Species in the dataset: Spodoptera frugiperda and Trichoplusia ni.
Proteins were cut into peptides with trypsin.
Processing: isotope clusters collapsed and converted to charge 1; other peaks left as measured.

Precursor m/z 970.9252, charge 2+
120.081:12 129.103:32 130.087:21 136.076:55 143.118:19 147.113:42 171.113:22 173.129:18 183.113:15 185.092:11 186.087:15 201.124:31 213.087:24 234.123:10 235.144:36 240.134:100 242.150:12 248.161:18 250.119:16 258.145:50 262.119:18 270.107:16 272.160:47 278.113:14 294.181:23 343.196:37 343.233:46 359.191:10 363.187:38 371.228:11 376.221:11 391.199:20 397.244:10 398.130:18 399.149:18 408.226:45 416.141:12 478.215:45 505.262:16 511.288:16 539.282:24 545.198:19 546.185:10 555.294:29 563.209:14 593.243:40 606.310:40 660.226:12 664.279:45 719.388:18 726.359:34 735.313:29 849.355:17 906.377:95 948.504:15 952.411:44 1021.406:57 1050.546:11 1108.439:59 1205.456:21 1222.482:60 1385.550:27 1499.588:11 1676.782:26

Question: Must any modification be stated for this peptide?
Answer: Yes, modified as follows: deamidation on N10.

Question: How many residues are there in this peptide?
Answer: 19 residues long.

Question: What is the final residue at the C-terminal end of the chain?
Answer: K, lysine.

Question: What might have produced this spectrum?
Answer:
1. VTGLANYNSN(+0.98)GNAADDSEK (confidence 99%)

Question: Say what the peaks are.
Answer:
129.103	y1-H2O
130.087	y1-NH3
136.076	Y immonium
143.118	int(GL-CO)
147.113	y1
171.113	int(GL)
173.129	a2
183.113	b2-H2O
186.087	int(AN)
201.124	b2
240.134	b3-H2O
242.150	int(GLA)
250.119	int(NY-CO)
258.145	b3
272.160	int(TGL)
278.113	int(NY)
343.196	int(TGLA)
343.233	a4
363.187	y3
371.228	b4
478.215	y4
539.282	b6-NH3
593.243	y5
664.279	y6
735.313	y7
849.355	y8
906.377	y9
1021.406	y10
1108.439	y11
1205.456	y12-NH3
1222.482	y12
1385.550	y13
1499.588	y14

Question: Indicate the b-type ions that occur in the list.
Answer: b2, b3 and b4.

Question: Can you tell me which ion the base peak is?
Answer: m/z 240.134 is assigned as b3-H2O, that is, the first 3 residues (VTG), charge 1+ after loss of water.

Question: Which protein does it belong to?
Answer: RNA-binding protein NOB1 (LOC118274296, A0A2H1VJX2, Spodoptera frugiperda), residues 116 to 134.